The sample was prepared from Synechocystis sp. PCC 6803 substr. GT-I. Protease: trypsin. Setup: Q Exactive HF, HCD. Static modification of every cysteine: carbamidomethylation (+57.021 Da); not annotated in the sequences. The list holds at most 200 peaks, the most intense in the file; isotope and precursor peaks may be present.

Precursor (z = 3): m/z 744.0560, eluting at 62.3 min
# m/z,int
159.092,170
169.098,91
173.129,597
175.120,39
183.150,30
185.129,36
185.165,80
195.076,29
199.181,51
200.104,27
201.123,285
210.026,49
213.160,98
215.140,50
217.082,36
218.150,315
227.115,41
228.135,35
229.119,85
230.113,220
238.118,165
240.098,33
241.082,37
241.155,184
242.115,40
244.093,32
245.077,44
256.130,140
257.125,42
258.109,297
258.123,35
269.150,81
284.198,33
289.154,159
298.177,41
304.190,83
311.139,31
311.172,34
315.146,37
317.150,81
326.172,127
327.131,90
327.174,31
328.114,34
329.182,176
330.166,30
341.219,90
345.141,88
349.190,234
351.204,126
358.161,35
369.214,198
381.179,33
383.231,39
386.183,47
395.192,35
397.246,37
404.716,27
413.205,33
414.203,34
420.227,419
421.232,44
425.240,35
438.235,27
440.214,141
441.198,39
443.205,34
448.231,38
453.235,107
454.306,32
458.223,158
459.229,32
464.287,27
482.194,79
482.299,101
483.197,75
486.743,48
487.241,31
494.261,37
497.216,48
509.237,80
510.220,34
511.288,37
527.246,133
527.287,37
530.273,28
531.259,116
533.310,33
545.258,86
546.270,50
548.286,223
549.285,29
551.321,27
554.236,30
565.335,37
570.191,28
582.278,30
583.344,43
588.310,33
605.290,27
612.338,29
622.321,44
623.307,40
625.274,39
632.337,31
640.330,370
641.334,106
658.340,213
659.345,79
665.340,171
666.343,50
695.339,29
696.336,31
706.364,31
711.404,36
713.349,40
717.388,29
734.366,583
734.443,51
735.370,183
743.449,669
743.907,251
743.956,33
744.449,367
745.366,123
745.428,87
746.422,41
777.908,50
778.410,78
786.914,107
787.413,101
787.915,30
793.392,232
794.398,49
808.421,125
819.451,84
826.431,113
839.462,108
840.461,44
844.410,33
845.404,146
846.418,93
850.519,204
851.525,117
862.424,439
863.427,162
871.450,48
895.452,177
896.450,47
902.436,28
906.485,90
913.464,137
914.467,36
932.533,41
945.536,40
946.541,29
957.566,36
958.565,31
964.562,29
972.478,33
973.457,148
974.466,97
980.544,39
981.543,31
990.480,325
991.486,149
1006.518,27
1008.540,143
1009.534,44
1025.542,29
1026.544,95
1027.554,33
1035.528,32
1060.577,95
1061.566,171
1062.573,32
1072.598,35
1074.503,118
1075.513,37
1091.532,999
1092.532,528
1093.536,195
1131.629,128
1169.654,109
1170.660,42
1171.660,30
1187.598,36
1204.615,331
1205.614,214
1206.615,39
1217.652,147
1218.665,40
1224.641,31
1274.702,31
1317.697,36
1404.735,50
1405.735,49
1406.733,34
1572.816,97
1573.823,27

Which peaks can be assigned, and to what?
mz,ion
1091.53,y9
173.13,a2
734.37,y6
1092.53,y9 isotope
862.42,y7
420.23,y4
640.33,b6-H2O
1204.62,y10
990.48,y8
218.15,y2
258.11,int QE
201.12,b2
349.19,y3
548.29,y5
230.11,int TQ
1205.61,y10 isotope
658.34,b6
369.21,int SLPA
1093.54,y9 2nd isotope
735.37,y6 isotope
895.45,b9-H2O
329.18,b3
159.09,W immonium
238.12,int PAS-H2O
863.43,y7 isotope
458.22,b4
991.49,y8 isotope
973.46,y8-NH3
845.40,y7-NH3
1008.54,b10-H2O
440.21,b4-H2O
256.13,int PAS
913.46,b9
527.25,b5-H2O
808.42,b8-H2O
1074.50,y9-NH3
531.26,y5-NH3
826.43,b8
786.91,y14++
641.33,b6-H2O isotope
787.41,y14++ isotope
482.30,int PASLI
1572.82,y14
974.47,y8-NH3 isotope
1026.54,b10
169.10,int PA
327.13,int QES-H2O
345.14,int QES
545.26,b5
659.35,b6 isotope
778.41,y14-H2O++ isotope
777.91,y14-H2O++
1404.74,y12
546.27,y9++
215.14,int IT
1405.74,y12 isotope
896.45,b9-H2O isotope
386.18,int WQA
421.23,y4 isotope
1009.53,b10-H2O isotope
583.34,int PASLIT
257.13,int QQ
298.18,int SLP
441.20,b4-NH3
1206.62,y10 2nd isotope
315.15,int QW
1075.51,y9-NH3 isotope
217.08,int ES
1317.70,y11
914.47,b9 isotope
1187.60,y10-NH3
1406.73,y12 2nd isotope
443.21,int QQW
311.17,b3-H2O
240.10,int QE-H2O
1027.55,b10 isotope
459.23,b4 isotope
787.92,y14++ 2nd isotope
330.17,int ESL
549.29,y5 isotope
200.10,int QA
1006.52,y18-H2O++
1573.82,y14 isotope

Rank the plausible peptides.
#1 SLQESLPASLITQQWQAMAK 0.99

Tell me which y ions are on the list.
y2, y3, y4, y5, y6, y7, y8, y9, y10, y11, y12 and y14.